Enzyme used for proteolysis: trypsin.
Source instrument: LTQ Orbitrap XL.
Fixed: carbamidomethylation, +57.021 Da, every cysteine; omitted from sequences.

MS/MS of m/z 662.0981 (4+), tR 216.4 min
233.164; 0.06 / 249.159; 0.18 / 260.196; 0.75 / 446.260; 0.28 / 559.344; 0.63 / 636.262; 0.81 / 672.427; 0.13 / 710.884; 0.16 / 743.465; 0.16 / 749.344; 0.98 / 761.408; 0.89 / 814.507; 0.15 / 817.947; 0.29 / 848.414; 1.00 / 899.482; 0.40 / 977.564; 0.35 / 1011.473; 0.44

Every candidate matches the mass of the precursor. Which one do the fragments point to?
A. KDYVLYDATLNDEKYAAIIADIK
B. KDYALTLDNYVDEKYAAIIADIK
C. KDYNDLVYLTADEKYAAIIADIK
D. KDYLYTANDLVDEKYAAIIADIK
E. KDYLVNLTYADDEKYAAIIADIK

It's C: KDYNDLVYLTADEKYAAIIADIK. The b and y ion matches total 7 for A, 7 for B, 15 for C, 7 for D and 7 for E.

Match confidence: 99%
Peak labels: 260.196 [y2] | 446.260 [y4] | 559.344 [y5] | 636.262 [b5] | 672.427 [y6] | 710.884 [y13++] | 743.465 [y7] | 749.344 [b6] | 761.408 [y14++] | 814.507 [y8] | 817.947 [y15++] | 848.414 [b7] | 899.482 [y16++] | 977.564 [y9] | 1011.473 [b8]